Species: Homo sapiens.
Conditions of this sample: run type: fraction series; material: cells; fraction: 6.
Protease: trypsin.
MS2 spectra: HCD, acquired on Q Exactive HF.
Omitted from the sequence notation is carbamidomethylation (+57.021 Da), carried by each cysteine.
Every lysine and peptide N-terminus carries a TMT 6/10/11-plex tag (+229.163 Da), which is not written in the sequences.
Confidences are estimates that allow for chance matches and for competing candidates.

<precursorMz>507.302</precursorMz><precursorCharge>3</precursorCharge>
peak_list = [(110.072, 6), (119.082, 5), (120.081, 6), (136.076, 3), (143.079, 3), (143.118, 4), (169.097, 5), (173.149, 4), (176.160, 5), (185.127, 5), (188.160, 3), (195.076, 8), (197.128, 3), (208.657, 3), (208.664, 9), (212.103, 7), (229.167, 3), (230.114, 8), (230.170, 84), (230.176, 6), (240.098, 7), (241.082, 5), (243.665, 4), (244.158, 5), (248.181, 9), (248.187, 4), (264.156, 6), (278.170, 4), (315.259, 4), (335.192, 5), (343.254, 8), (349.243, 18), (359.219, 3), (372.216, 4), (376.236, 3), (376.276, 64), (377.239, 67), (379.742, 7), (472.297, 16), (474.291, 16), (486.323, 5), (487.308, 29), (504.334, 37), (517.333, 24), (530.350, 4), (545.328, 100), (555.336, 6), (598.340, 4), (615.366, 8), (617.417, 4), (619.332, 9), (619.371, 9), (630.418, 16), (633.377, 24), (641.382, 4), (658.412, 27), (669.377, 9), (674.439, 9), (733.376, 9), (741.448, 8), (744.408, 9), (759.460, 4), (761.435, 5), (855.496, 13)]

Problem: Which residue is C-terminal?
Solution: Lysine [K].

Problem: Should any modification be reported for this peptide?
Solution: No reportable modification.

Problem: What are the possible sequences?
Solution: FPALTQEQK
Posterior probability: 0.99
Runners-up: none found

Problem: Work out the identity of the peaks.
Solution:
mz,ion
376.276,y1
504.334,y2
633.377,y3
761.435,y4
377.239,b1
474.291,b2
545.328,b3
658.412,b4
759.460,b5
486.323,y2-H2O
487.308,y2-NH3
244.158,y2-NH3++
615.366,y3-H2O
744.408,y4-NH3
372.216,y4-H2O++
741.448,b5-H2O
349.243,a1
517.333,a3
630.418,a4
169.097,PA internal
185.127,AL internal
212.103,TQ-H2O internal
230.114,TQ internal
120.081,immonium F
230.170,cleaved tag

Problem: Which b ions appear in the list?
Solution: b1, b2, b3, b4 and b5.